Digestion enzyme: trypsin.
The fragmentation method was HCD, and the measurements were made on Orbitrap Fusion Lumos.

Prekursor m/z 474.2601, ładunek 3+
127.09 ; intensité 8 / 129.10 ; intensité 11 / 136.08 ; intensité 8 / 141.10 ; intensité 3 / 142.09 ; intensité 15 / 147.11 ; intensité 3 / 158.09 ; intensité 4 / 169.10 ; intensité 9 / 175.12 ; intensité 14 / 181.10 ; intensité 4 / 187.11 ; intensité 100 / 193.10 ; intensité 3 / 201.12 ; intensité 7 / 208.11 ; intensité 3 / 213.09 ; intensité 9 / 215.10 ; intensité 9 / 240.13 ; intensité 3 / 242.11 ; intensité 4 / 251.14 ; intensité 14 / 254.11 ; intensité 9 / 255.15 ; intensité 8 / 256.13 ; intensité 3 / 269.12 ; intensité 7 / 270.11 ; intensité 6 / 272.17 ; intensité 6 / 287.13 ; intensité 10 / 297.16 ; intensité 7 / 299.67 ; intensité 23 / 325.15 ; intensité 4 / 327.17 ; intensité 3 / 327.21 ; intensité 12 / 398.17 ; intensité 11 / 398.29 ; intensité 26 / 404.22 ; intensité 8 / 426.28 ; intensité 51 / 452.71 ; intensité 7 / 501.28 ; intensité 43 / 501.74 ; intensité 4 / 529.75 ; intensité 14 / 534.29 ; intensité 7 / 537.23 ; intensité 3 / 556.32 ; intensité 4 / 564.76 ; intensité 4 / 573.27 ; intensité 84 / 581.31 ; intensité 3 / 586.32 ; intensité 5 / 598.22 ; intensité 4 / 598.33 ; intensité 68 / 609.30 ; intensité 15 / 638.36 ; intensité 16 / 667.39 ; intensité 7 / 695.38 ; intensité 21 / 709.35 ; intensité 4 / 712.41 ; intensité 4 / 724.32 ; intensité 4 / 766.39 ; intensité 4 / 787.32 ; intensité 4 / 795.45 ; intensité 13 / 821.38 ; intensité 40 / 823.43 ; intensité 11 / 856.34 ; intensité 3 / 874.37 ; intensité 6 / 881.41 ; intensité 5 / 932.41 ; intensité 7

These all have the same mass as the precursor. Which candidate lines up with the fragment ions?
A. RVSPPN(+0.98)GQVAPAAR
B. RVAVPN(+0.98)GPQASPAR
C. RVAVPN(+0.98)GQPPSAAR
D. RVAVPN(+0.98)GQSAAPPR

C fits best.

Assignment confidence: 98%
Peak annotations:
mz,ion
158.09,y1-NH3+
175.12,y1+
251.14,y5++
256.13,internal-PSA
270.11,internal-PN(+0.98)G
299.67,y6++
327.21,b3+
398.17,internal-PN(+0.98)GQ
398.29,a4+
404.22,y4+
426.28,b4+
501.28,y5+
598.33,y6+
638.36,b6+
667.39,a7+
695.38,b7+
766.39,y8-NH3+
795.45,a8+
823.43,b8+
881.41,y9-NH3+